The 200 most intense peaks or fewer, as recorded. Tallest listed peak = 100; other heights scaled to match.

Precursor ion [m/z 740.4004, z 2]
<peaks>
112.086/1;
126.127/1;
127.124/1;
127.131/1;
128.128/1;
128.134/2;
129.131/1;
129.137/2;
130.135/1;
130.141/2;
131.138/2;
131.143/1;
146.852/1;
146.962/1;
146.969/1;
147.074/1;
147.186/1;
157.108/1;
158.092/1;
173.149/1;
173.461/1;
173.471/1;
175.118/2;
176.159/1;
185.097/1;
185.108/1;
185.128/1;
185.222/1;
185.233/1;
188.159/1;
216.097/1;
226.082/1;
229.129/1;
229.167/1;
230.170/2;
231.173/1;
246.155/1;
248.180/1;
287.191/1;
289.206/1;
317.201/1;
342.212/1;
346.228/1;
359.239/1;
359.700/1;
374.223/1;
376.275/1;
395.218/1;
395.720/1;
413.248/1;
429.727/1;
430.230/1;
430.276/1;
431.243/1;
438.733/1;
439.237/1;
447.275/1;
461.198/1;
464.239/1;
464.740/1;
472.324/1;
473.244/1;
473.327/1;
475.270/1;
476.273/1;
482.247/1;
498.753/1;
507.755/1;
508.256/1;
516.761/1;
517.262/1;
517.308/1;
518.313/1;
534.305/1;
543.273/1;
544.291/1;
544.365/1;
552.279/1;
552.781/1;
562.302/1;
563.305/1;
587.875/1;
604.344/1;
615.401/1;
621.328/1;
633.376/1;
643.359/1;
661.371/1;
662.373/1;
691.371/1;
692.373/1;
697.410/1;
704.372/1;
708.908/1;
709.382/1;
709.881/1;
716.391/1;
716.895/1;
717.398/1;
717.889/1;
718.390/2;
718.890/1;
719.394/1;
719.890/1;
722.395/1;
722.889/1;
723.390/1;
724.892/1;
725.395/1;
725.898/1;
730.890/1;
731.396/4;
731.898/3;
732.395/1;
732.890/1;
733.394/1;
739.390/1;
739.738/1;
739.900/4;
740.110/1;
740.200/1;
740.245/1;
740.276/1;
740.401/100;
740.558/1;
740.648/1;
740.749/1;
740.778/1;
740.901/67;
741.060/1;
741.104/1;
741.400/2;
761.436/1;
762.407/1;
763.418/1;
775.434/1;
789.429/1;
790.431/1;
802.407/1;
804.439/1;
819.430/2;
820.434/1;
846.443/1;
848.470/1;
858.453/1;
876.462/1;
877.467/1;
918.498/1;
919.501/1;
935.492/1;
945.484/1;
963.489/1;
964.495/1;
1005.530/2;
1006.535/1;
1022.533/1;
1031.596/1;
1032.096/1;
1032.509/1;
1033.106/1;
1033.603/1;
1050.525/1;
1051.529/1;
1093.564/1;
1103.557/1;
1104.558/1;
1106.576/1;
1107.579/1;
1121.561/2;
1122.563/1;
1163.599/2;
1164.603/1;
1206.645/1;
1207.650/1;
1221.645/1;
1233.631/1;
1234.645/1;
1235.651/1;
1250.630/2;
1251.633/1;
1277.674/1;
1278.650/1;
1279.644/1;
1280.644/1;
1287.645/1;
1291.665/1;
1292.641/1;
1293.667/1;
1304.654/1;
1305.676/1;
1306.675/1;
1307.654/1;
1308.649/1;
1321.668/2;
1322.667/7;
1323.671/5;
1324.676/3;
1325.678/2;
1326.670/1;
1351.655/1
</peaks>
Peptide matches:
1) (tmt)-SGTSVGASSSALAR (prob. 99%)
Modified residues: a TMT 6/10/11-plex tag on the N-terminus; Chemical formula: C57[13C]4H107N18[15N]O23; Error: -2.0 ppm; Intensity explained: 58%; Bond coverage: 13 of 13; Source protein: Putative suppressor of profilin protein (CTHT_0036620, G0S7K3); Position in protein: 559-572; Taxon: Chaetomium thermophilum
Marked peaks:
| m/z | ion |
|---|---|
| 112.086 | immonium R-NH3 |
| 126.127 | reporter ion |
| 127.124 | reporter ion |
| 127.131 | reporter ion |
| 128.128 | reporter ion |
| 128.134 | reporter ion |
| 129.131 | reporter ion |
| 129.137 | reporter ion |
| 130.135 | reporter ion |
| 130.141 | reporter ion |
| 131.138 | reporter ion |
| 131.143 | reporter ion |
| 157.108 | y1-H2O |
| 158.092 | y1-NH3 |
| 175.118 | y1 |
| 185.128 | internal AL |
| 216.097 | internal GAS |
| 229.129 | y2-NH3 |
| 230.170 | intact tag |
| 231.173 | intact tag+i |
| 246.155 | y2 |
| 289.206 | a1 |
| 317.201 | b1 |
| 342.212 | y3-NH3 |
| 346.228 | a2 |
| 359.239 | y3 |
| 374.223 | b2 |
| 413.248 | y4-NH3 |
| 430.276 | y4 |
| 447.275 | a3 |
| 475.270 | b3 |
| 476.273 | b3+i |
| 517.308 | y5 |
| 518.313 | y5+i |
| 534.305 | a4 |
| 544.291 | b4-H2O |
| 562.302 | b4 |
| 563.305 | b4+i |
| 604.344 | y6 |
| 633.376 | a5 |
| 643.359 | b5-H2O |
| 661.371 | b5 |
| 662.373 | b5+i |
| 691.371 | y7 |
| 692.373 | y7+i |
| 718.390 | b6 |
| 719.394 | b6+i |
| 731.396 | precursor-H2O^2 |
| 731.898 | precursor-H2O^2+i |
| 732.395 | precursor-H2O^2+2i |
| 732.890 | precursor-H2O^2+3i |
| 740.401 | precursor^2 |
| 761.436 | a7 |
| 762.407 | y8 |
| 789.429 | b7 |
| 790.431 | b7+i |
| 802.407 | y9-NH3 |
| 819.430 | y9 |
| 820.434 | y9+i |
| 848.470 | a8 |
| 858.453 | b8-H2O |
| 876.462 | b8 |
| 877.467 | b8+i |
| 918.498 | y10 |
| 919.501 | y10+i |
| 935.492 | a9 |
| 945.484 | b9-H2O |
| 963.489 | b9 |
| 964.495 | b9+i |
| 1005.530 | y11 |
| 1006.535 | y11+i |
| 1022.533 | a10 |
| 1032.509 | b10-H2O |
| 1050.525 | b10 |
| 1051.529 | b10+i |
| 1093.564 | a11 |
| 1103.557 | b11-H2O |
| 1104.558 | b11-H2O+i |
| 1106.576 | y12 |
| 1107.579 | y12+i |
| 1121.561 | b11 |
| 1122.563 | b11+i |
| 1163.599 | y13 |
| 1164.603 | y13+i |
| 1206.645 | a12 |
| 1207.650 | a12+i |
| 1234.645 | b12 |
| 1235.651 | b12+i |
| 1305.676 | b13 |
| 1306.675 | b13+i |

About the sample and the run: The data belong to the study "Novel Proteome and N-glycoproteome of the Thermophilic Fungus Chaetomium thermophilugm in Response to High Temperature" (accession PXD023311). Sample species: Thermochaetoides thermophila. Sample conditions: strain: CGMCC 3.17990; material: mycelium; medium: CCM medium; time: 3 days growth; temperature: 30, 50 and 55 °C mixed in one TMT set; fraction: 11. The proteins were cleaved with trypsin. The measurements used Q Exactive Plus as the mass spectrometer and HCD for fragmentation.